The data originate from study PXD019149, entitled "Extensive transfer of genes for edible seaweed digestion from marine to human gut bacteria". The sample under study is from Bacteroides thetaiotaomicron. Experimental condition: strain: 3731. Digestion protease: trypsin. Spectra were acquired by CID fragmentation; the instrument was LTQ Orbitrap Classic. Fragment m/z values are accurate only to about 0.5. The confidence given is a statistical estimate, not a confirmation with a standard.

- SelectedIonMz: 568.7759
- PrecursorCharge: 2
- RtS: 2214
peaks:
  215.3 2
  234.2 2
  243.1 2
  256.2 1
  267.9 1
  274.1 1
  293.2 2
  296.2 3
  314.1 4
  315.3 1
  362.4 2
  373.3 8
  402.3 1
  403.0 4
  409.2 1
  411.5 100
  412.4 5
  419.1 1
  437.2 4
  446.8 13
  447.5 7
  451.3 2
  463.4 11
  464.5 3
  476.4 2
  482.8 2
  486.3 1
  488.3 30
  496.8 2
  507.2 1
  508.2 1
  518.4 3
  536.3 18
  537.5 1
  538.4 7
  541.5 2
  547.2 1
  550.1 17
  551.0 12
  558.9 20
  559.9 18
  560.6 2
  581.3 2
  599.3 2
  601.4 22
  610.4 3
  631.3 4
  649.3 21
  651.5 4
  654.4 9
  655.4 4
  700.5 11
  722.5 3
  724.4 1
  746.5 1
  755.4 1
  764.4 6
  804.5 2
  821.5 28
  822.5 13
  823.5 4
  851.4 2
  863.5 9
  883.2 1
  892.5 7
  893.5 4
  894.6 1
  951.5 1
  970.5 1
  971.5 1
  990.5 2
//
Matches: {"GSEYVIDPEK": 0.99}
Modified residues: none
Elemental formula: C50H77N11O19
Calculated mass: 1135.5397 Da
Precursor error: -2.2 ppm
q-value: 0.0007
Protein match: Transcriptional regulator (asnC_1, A0A0N7I9N3)
Protein's organism: Bacteroides thetaiotaomicron
Stretches of unproven order: G1-S2, P8-E9
Interpreted peaks: 373.3 is y3 | 488.3 is y4 | 601.4 is y5 | 700.5 is y6 | 863.5 is y7 | 496.8 is y8²⁺ | 437.2 is b4 | 536.3 is b5 | 649.3 is b6 | 764.4 is b7 | 990.5 is b9 | 518.4 is b5-H2O | 631.3 is b6-H2O | 537.5 is b5 isotope